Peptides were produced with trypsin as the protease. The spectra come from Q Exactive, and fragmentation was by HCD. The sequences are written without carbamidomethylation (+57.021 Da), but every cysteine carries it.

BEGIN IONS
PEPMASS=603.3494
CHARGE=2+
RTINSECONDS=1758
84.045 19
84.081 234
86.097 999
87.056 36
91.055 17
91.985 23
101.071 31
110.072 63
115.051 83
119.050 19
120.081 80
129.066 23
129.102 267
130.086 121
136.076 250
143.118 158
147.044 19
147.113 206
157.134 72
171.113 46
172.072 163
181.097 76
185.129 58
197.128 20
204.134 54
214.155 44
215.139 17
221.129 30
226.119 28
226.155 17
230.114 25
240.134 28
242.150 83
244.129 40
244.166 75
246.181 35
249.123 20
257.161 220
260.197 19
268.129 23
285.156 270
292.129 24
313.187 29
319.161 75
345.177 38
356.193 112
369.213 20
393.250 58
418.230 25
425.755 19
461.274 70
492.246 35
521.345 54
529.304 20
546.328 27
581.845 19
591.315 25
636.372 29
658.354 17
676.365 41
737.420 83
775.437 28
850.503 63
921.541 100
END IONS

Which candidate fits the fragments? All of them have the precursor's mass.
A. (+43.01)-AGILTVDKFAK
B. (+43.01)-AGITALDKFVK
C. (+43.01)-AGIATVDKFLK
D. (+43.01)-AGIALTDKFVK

(+43.01)-AGIALTDKFVK, option D. The matched b and y ions number 7 for A, 11 for B, 11 for C and 16 for D.

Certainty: 85%
Assigned peaks:
ion	m/z
y1 +K	147.113
y2 +V	246.181
y3 +F	393.250
y4 +K	521.345
y5 +D	636.372
y6 +T	737.420
y6²⁺	369.213
y7 +L	850.503
y7²⁺	425.755
y8 +A	921.541
y8²⁺	461.274
y10²⁺ +GI	546.328
b1 +(+43.01)-A	115.051
b2 +G	172.072
b3 +I	285.156
b4 +A	356.193
y1-H2O	129.102
y1-NH3	130.086
a1	87.056
a3	257.161
int GI-CO	143.118
int IA-CO	157.134
int GI	171.113
int IA	185.129
int LT-H2O	197.128
int LT	215.139
int GIA	242.150
int DK	244.129
int TDK	345.177
int TDKF	492.246
immonium K-NH3	84.081
immonium L/I	86.097
immonium F	120.081